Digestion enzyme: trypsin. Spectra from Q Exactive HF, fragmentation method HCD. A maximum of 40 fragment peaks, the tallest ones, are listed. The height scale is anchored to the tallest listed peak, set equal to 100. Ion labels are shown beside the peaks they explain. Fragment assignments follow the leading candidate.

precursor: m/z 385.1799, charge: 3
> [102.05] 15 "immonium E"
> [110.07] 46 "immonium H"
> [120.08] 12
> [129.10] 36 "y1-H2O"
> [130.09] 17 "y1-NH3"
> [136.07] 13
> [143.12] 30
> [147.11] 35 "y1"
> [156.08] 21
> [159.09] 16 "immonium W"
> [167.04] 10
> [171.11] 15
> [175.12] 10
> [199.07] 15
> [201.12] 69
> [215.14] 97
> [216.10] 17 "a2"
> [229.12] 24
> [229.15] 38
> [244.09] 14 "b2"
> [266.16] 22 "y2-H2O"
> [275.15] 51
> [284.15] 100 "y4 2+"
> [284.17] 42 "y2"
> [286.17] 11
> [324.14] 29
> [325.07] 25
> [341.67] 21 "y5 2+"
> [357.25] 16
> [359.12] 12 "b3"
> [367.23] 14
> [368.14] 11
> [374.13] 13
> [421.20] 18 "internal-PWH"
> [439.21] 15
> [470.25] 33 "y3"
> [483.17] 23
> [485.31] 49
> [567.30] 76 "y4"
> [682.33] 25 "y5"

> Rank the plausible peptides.
NEDIDPWHK
Match confidence: 99%

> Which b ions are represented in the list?
b2 and b3.

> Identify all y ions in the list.
y1, y2, y3, y4 and y5.

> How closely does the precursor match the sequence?
Theory gives m/z 385.1806; the error is then -1.8 ppm.

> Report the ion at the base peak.
The ion at m/z 284.15 is y4 2+, corresponding to the last 4 residues (PWHK), charge 2+.